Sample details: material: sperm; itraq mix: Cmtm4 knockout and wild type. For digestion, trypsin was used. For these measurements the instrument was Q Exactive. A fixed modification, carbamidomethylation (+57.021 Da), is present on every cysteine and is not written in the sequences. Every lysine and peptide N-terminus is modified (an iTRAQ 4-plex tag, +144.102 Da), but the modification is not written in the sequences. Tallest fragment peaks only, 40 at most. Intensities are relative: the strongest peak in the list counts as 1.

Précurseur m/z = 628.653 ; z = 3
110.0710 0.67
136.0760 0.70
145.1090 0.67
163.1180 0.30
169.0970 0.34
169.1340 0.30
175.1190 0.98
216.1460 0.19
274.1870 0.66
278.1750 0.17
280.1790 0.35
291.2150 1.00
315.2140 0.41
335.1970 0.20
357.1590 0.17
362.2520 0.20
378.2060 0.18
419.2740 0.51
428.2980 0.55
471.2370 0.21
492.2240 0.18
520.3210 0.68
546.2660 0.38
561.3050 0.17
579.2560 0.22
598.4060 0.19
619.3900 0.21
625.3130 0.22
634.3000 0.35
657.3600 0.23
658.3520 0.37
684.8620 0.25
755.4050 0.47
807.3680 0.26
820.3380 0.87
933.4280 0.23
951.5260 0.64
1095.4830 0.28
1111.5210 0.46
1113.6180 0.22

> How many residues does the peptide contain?
16 residues long.

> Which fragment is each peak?
175.1190: y1
274.1870: y2
561.3050: y5
658.3520: y6
755.4050: y7
378.2060: y7++
951.5260: y9
546.2660: b4
820.3380: b6
933.4280: b7
145.1090: whole tag

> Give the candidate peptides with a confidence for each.
TQGDCNIPVPPATDVR
Probability: 99%

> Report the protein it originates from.
Diazepam-binding inhibitor-like 5 (Dbil5, O09035), residues 36 to 51.

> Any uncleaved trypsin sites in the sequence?
The peptide contains none.